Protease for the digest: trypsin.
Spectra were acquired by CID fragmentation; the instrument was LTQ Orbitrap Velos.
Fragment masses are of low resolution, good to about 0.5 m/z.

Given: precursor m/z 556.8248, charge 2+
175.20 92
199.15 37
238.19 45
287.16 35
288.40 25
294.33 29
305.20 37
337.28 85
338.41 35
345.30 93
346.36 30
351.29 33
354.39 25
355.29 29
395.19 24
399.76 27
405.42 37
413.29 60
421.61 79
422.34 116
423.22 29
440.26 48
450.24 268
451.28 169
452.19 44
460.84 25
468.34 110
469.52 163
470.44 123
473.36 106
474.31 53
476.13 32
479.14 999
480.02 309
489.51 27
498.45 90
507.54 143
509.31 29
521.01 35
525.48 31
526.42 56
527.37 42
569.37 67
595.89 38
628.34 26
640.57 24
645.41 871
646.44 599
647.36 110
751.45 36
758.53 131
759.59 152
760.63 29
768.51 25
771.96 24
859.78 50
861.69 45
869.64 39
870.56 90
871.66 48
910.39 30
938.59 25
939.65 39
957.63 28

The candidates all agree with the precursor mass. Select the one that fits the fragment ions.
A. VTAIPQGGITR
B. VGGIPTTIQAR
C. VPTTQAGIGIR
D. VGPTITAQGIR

Answer: D

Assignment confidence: 99%
Peak annotations:
  175.20 y1+
  337.28 b4-H2O+
  345.30 y3+
  355.29 b4+
  450.24 b5-H2O+
  468.34 b5+
  473.36 y4+
  479.14 y9++
  498.45 y10-H2O++
  507.54 y10++
  526.42 y5-H2O+
  569.37 b6+
  640.57 b7+
  645.41 y6+
  751.45 b8-NH3+
  758.53 y7+
  768.51 b8+
  939.65 y9-NH3+